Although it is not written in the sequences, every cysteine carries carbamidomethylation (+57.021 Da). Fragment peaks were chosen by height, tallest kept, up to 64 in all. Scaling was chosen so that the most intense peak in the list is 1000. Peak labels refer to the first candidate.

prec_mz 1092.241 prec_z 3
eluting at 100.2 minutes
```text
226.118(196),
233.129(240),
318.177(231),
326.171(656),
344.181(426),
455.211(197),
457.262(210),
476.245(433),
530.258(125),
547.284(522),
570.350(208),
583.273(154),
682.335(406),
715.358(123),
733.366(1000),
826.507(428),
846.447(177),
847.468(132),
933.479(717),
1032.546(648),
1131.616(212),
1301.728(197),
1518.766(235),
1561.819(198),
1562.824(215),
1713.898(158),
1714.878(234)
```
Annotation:
* 318.177 = y3 +NGK
* 476.245 = y5 +GT
* 547.284 = y6 +A
* 733.366 = y7 +W
* 846.447 = y8 +I
* 933.479 = y9 +S
* 1032.546 = y10 +V
* 1131.616 = y11 +V
* 1713.898 = y16
* 344.181 = b3 +LTE
* 457.262 = b4 +L
* 570.350 = b5 +L
* 826.507 = b7 +KQ
* 1301.728 = b11
* 1561.819 = b13 +PY
* 530.258 = y6-NH3
* 715.358 = y7-H2O
* 326.171 = b3-H2O
* 226.118 = internal-QP
* 455.211 = internal-PVEE
* 583.273 = internal-PVEEQ
* 1562.824 = b13 M+1
Leading candidate: LTELLKQPQYSPYPVEEQVVSIWAGTNGK
Reliability: near certain
Mods: none
Elemental formula: C150H232N36O46
Calculated monoisotopic mass: 3273.6921 Da
Share of listed intensity explained: 86%
Bond coverage: 14 of 28
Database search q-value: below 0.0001
Stretches of unproven order: L1-E3, K6-Q7, P8-S11, P12-Y13, P14-Q18, G25-T26, N27-K29

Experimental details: The material is from Microbacterium sp. Recorded for this sample: strain: HG3. Protease used: trypsin. MS/MS acquired on Q Exactive HF.